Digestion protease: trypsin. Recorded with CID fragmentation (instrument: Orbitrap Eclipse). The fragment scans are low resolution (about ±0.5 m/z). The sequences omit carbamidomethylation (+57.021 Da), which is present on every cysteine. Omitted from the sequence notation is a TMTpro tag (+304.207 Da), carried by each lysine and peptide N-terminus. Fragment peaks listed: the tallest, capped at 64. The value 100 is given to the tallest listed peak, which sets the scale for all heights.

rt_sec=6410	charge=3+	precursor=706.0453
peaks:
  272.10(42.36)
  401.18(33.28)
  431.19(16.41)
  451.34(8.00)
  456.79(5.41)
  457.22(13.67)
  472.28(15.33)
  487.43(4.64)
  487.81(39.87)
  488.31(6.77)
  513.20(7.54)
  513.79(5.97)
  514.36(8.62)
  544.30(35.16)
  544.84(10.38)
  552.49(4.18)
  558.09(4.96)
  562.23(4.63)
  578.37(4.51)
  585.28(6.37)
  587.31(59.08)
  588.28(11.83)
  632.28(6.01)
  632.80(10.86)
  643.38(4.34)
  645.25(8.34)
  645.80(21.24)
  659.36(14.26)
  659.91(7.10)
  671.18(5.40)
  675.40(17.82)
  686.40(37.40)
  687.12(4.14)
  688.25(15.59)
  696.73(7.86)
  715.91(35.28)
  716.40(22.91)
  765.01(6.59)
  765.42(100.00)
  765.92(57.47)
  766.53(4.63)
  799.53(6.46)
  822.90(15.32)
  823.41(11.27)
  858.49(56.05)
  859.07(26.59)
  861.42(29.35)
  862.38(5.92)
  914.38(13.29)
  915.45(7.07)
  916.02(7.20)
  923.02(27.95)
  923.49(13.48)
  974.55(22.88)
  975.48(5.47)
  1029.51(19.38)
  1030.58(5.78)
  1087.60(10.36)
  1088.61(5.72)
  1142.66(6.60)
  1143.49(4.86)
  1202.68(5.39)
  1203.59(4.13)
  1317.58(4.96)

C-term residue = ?
That is arginine (R).

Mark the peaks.
765.42  b11²⁺
587.31  y5
858.49  b13²⁺
272.10  y2
487.81  b6²⁺
686.40  y6
715.91  b10²⁺
544.30  b3-H2O or b7²⁺
401.18  y3
861.42  b5
923.02  b14²⁺
974.55  b6
1029.51  y9
675.40  b4
472.28  y4
822.90  b12²⁺
659.36  b9²⁺
914.38  y8
588.28  y5 M+1
1087.60  b7
915.45  y8 M+1
1142.66  y10
799.53  y7
862.38  b5 M+1
1030.58  y9 M+1
1088.61  b7 M+1
975.48  b6 M+1
1202.68  b8
1317.58  b9
1143.49  y10 M+1
562.23  b3
1203.59  b8 M+1

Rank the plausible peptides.
* AGELWLLDDLVDAEPR (99%)

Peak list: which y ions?
y2, y3, y4, y5, y6, y7, y8, y9 and y10.